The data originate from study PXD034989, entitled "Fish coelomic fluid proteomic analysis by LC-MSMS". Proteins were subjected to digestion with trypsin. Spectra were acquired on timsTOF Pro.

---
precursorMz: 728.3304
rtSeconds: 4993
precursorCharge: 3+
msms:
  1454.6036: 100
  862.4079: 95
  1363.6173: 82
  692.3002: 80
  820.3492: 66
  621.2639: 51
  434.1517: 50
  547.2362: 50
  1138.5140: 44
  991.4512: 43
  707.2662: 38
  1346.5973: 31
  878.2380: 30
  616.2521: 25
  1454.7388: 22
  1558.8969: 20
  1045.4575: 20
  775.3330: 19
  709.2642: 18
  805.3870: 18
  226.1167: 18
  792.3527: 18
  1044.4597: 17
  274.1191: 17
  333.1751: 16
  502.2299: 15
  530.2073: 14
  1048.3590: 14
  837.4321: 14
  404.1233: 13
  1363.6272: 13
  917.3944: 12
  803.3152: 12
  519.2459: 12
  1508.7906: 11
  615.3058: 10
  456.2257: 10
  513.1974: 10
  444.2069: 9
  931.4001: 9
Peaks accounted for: 333.1751: y3 | 621.2639: y5 | 692.3002: y6 | 805.3870: y7 | 862.4079: y8 | 991.4512: y9 | 1138.5140: y10 | 1363.6272: y12 | 274.1191: b2 | 434.1517: b3 | 547.2362: b4 | 707.2662: b5 | 820.3492: b6 | 917.3944: b7 | 1045.4575: b8 | 444.2069: y4-17 | 1346.5973: y12-17 | 792.3527: a6 | 226.1167: int. PQ | 404.1233: int. C(cam)QD | 502.2299: int. PQFE
Matches: {"C(cam)LC(cam)LC(cam)LPQFEGLAC(cam)QDAK": "99%"}
Mods: carbamidomethylation on C1, carbamidomethylation on C3, carbamidomethylation on C5 and carbamidomethylation on C14 | Formula: C91H147N25O29S4 | Monoisotopic mass: 2181.9679 Da | Share of listed intensity explained: 61% | Backbone bonds with an ion: 13 of 17 | Neutral mass: 2181.969 Da | Order not fixed by the main ion series: C1-L2, C14-Q15, D16-K18